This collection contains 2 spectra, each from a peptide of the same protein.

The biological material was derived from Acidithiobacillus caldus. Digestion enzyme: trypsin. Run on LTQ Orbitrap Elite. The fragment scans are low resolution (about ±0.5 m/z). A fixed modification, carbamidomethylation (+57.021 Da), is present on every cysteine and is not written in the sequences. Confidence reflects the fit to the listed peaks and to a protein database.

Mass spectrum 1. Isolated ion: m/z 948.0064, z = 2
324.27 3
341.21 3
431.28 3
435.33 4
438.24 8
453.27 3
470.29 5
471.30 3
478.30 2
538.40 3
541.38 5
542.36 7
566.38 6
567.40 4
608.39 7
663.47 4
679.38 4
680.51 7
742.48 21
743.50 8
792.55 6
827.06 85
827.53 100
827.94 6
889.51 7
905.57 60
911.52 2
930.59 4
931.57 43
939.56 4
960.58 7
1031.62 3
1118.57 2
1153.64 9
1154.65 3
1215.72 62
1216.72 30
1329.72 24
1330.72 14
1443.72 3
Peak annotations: y5 = 431.28, y8 = 742.48, y9 = 889.51, y10 = 960.58, y11 = 1031.62, y12 = 1118.57, y13 = 1215.72, y13++ = 608.39, y14 = 1329.72, y17++ = 827.06, b4 = 453.27, b5 = 566.38, b6 = 680.51, b11 = 1153.64, b4-H2O = 435.33, b6-NH3 = 663.47, a5 = 538.40, y8 iso1 = 743.50, b11 iso1 = 1154.65, y13 iso1 = 1216.72, y14 iso1 = 1330.72
Best candidate: EIPLLNPSAAM[Oxidation]PTLGAAGR
Confidence: 0.99
Alternative assignments: none

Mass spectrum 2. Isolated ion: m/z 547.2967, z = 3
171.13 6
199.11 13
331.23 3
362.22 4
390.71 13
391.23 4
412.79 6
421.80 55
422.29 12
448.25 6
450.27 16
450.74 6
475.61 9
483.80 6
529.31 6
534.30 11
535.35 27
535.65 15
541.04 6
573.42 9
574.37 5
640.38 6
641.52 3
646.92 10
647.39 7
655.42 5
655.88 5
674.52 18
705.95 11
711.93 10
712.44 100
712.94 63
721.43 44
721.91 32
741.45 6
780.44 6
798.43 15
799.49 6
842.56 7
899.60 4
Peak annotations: y3 = 331.23, y5 = 573.42, y6 = 674.52, y8 = 842.56, y8++ = 421.80, y9 = 899.60, y9++ = 450.27, y13++ = 721.43, b2 = 199.11, b5 = 640.38, b6 = 741.45, b7 = 798.43, b8++ = 448.25, b9++ = 483.80, b10++ = 534.30, b12++ = 655.42, b13++ = 711.93, y8-H2O++ = 412.79, b7-H2O = 780.44, b7-H2O++ = 390.71, a2 = 171.13, b5 iso1 = 641.52, b7 iso1 = 799.49
Best candidate: VVMYFTGPATELLAK
Confidence: 0.99
Alternative assignments: none

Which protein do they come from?
Peroxiredoxin (BAE27_10175, A0A1E7YLH9).

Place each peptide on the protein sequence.
VVMYFTGPATELLAK (40-54), EIPLLNPSAAMPTLGAAGR (103-121).

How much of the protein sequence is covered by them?
34 of its 125 residues (27%).